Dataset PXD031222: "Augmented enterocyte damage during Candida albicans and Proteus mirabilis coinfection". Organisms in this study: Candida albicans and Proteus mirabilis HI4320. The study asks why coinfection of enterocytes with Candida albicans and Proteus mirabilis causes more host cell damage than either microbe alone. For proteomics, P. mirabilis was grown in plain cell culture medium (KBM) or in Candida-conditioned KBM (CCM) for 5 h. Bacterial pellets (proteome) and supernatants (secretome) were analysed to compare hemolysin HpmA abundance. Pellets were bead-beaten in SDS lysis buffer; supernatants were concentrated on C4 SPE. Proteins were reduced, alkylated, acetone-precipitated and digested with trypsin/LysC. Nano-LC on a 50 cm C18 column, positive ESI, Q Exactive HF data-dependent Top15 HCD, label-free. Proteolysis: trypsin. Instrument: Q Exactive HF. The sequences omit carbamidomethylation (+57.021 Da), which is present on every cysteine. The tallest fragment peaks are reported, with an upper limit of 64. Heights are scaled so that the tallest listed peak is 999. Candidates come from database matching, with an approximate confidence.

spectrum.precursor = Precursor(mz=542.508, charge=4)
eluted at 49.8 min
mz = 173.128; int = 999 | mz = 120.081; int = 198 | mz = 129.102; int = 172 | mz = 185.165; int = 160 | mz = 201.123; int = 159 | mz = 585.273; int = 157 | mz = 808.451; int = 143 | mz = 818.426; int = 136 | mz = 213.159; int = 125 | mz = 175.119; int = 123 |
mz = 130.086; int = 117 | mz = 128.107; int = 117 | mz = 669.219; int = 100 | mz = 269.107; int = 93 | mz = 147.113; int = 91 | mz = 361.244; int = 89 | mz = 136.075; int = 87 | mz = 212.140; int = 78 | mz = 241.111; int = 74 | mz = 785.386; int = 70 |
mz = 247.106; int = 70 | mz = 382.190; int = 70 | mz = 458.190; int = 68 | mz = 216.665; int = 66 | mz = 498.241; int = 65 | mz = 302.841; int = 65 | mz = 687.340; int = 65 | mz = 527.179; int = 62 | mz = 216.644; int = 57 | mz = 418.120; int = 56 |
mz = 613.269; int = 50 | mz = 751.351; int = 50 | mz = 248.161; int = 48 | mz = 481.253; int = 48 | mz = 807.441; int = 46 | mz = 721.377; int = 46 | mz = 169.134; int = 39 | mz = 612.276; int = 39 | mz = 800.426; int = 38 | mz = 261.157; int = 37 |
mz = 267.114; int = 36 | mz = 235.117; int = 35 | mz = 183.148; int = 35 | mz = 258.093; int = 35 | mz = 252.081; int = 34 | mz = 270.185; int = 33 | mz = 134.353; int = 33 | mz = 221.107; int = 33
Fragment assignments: 147.113 [y1+], 248.161 [y2+], 361.244 [y3+], 721.377 [y7+], 818.426 [y8+], 201.123 [b2+], 129.102 [y1-H2O+], 130.086 [y1-NH3+], 173.128 [a2+], 382.190 [LMH internal], 418.120 [PCC internal], 458.190 [PTGSD internal], 669.219 [PCCHN internal]
Ranking: {"SIVLMHPCCHNPTGSDLTK": "highly likely, 90%"}
Modified residues: only the fixed ones
Chemical formula: C90H147N27O29S3
Calculated mass: 2166.0020 Da
Explained intensity: 46%
Protein's organism: Proteus mirabilis
Precursor neutral mass: 2166.003 Da
Residues the ladder does not order: S1-I2, V3-N11, T13-D16